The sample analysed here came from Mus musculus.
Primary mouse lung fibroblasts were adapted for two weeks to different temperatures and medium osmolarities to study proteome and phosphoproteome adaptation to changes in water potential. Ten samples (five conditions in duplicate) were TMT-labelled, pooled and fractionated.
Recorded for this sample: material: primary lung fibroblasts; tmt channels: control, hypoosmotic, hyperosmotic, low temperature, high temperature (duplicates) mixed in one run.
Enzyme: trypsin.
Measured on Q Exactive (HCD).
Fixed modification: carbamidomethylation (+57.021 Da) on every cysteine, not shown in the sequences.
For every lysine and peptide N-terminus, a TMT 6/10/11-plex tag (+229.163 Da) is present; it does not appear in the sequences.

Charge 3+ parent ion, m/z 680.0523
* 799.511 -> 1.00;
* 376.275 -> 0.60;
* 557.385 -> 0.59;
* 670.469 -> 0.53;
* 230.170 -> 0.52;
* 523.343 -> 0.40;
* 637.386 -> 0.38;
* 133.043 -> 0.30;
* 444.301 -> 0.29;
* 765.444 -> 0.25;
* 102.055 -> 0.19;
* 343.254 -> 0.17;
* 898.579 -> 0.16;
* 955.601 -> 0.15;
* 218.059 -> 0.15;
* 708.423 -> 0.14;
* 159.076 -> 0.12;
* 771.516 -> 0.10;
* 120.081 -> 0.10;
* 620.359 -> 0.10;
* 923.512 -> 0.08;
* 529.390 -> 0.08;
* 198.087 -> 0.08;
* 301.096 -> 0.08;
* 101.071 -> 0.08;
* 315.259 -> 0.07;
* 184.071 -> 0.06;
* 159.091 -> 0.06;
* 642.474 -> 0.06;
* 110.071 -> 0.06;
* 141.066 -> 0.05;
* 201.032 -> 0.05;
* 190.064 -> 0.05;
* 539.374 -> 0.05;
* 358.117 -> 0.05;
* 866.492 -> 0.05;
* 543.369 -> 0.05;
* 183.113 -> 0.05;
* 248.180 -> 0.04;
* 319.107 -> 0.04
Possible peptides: {"LTLLEVGCGTGANFK": "99%"}
Modifications: only the fixed ones | Formula: C85[13C]8H154N20[15N]2O26S | Matched intensity: 92% | Backbone bonds with an ion: 14 of 14 | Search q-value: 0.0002
Fragment assignments:
immonium E	102.06
immonium F	120.08
immonium C(cam)	133.04
int. GT-H2O	141.07
int. GT	159.08
int. GC-CO	190.06
int. GC	218.06
cleaved tag	230.17
int. CGT-H2O	301.10
a1	315.26
int. CGT	319.11
b1	343.25
y1	376.28
b2	444.30
y2	523.34
a3	529.39
b3-H2O	539.37
b3	557.39
y3-NH3	620.36
y3	637.39
a4	642.47
b4	670.47
y4	708.42
y5	765.44
a5	771.52
b5	799.51
y6	866.49
b6	898.58
y7	923.51
b7	955.60